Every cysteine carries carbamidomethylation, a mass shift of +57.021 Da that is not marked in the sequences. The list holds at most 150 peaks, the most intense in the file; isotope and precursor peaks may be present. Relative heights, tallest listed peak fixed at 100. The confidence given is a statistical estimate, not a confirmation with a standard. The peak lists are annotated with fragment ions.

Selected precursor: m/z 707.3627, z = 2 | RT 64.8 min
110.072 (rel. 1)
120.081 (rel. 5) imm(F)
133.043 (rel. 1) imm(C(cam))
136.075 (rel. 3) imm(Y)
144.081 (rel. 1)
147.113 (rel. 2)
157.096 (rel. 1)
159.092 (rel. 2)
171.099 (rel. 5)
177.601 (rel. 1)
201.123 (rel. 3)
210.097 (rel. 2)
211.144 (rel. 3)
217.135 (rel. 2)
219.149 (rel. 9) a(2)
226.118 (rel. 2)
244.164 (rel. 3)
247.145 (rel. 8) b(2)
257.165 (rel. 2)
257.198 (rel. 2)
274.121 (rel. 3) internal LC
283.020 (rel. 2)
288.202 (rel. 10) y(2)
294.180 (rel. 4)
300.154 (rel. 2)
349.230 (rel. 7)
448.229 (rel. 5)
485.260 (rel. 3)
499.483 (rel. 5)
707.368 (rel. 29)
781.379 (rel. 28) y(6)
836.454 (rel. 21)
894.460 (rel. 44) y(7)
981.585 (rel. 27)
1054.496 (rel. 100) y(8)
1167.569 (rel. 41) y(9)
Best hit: VFLCLNTYDLR (near certain)
PTMs: only the fixed ones
Calculated monoisotopic mass: 1412.7122 Da
Error: -1.0 ppm
Share of listed intensity explained: 65%
Species: Chlamydomonas reinhardtii
Measured neutral mass: 1412.711 Da

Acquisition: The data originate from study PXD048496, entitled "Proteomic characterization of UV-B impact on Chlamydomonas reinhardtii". Material from Chlamydomonas reinhardtii was analysed. Recorded for this sample: material: cells, membrane-enriched pellet; treatment: control (UV-B blocked); time: 16 h; medium: High Salt Medium. The proteins had been digested by trypsin. Analysis was carried out on Q Exactive HF.